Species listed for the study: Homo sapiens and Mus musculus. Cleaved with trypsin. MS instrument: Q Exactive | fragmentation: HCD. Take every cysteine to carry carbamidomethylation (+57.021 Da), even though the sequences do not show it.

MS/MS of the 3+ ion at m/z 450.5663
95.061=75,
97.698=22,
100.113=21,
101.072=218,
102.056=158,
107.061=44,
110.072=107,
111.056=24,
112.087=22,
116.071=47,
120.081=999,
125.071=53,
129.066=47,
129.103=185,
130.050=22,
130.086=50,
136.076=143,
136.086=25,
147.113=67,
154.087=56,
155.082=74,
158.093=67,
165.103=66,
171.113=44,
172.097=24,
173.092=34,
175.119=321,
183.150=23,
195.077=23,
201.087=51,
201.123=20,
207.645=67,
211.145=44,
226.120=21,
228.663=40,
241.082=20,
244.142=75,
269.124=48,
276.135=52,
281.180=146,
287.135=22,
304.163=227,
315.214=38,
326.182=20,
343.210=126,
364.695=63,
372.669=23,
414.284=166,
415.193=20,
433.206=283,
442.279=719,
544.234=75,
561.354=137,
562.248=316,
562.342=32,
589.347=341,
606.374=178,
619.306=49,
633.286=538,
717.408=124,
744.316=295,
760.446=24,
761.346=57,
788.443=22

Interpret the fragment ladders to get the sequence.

The neutral mass calculated from the precursor m/z 450.5663 and charge 3+ is 1348.677 Da.

y series, C-terminal residue first, counted from water plus a proton (19.018):
y1 175.119: +156.101 = R
y2 304.163: +129.044 = E
y3 433.206: +129.043 = E
y4 562.248: +129.042 = E
y5 633.286: +71.038 = A
y6 761.346: +128.060 = Q
Subtract the last y ion from the whole peptide (MH+): 588.34 = residues left unassigned

b ladder, starting at 1.007 for a proton, read from the N-terminus:
b2 244.142: +243.135 = a gap that may be D + K, or R + S (this step gives no order)
b3 343.210: +99.068 = V
b4 442.279: +99.069 = V
b5 589.347: +147.068 = F
b6 717.408: +128.061 = Q
b7 788.443: +71.035 = A

Partial sequence: (243.135 Da)VVFQAEEER.

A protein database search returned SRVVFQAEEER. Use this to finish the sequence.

243.135 Da is SR, whose residues add up to 243.133.
Peptide mass: 1348.674 Da (calculated).

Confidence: 0.99
Labelled peaks: y1 = 175.119, y2 = 304.163, y3 = 433.206, y4 = 562.248, y5 = 633.286, y6 = 761.346, b2 = 244.142, b3 = 343.210, b4 = 442.279, b5 = 589.347, b6 = 717.408, b7 = 788.443, y1-NH3 = 158.093, y2-NH3 = 287.135, y3-H2O = 415.193, y4-H2O = 544.234, y6-NH3 = 744.316, b3-NH3 = 326.182, a3 = 315.214, a4 = 414.284, a5 = 561.354, a7 = 760.446, int. AE-CO = 173.092, int. AE = 201.087, int. FQ = 276.135, Q immonium = 101.072, E immonium = 102.056, R-NH3 immonium = 112.087, F immonium = 120.081